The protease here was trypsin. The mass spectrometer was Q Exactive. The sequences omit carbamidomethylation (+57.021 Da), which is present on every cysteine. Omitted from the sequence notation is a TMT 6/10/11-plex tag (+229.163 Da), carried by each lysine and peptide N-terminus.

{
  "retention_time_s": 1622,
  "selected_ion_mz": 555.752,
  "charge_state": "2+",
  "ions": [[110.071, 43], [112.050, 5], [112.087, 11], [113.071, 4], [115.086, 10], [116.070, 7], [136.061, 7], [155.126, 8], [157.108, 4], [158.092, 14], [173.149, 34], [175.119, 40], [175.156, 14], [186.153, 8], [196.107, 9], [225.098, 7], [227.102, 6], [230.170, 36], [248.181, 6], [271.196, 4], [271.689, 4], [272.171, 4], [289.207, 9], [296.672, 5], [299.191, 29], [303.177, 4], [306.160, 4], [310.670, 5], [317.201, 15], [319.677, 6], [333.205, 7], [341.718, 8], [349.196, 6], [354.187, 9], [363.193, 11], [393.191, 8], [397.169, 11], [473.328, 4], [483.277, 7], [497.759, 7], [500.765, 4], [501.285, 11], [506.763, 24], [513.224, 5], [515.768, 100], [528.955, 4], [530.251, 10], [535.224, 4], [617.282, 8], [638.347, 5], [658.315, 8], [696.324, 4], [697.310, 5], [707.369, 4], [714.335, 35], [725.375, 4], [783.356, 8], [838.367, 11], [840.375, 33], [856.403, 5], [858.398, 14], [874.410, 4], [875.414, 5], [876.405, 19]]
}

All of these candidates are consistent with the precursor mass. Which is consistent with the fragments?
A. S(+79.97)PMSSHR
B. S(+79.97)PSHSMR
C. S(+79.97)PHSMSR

Best fit: B

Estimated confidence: very high, 99%
Peak assignments:
immonium H: 110.071
immonium R-NH3: 112.087
y1-H2O: 157.108
y1-NH3: 158.092
y1: 175.119
whole tag: 230.170
y2: 306.160
b4-H3PO4++: 310.670
b5-H3PO4++: 354.187
y3: 393.191
b1: 397.169
b3-H3PO4: 483.277
precursor-H3PO4++: 506.763
y4-NH3: 513.224
y4: 530.251
y5: 617.282
y6-H2O: 696.324
y6-NH3: 697.310
b5-H3PO4: 707.369
y6: 714.335